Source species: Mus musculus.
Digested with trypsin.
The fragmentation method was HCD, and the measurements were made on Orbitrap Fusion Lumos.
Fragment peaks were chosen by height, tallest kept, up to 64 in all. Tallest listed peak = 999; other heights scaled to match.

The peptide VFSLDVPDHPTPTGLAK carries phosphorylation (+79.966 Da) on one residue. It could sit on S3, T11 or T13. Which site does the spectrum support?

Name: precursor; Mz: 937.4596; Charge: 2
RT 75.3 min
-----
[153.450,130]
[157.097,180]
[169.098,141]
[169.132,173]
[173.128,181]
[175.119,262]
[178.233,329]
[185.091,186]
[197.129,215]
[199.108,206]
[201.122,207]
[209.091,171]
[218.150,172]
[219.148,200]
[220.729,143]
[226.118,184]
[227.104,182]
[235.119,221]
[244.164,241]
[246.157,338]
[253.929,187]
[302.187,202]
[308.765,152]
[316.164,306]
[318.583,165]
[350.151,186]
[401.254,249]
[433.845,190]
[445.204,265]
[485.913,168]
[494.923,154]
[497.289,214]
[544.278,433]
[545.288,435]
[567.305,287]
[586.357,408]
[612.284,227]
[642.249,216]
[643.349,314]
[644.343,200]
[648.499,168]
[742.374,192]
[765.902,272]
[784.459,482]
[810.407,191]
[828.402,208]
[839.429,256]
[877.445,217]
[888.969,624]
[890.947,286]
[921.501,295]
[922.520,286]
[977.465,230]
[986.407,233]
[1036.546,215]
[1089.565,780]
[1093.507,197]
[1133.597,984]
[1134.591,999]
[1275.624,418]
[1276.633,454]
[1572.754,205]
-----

The location is S3: VFS[Phospho]LDVPDHPTPTGLAK. S3 accounts for y11 2+ at 567.305, y8 at 784.459 and y11 at 1133.597, which T11 cannot do. Localization to S3 is in line with y6 at 586.357, y8 at 784.459 and y11 at 1133.597; localization to T13 is not.

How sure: secure, 99%
Annotated peaks:
y2-NH3	201.122
y2	218.150
a2	219.148
b3-H3PO4	316.164
b5-H3PO4	544.278
y11 2+	567.305
y6	586.357
b5	642.249
b6-H3PO4	643.349
y8	784.459
y10	1036.546
y11	1133.597
y11 iso1	1134.591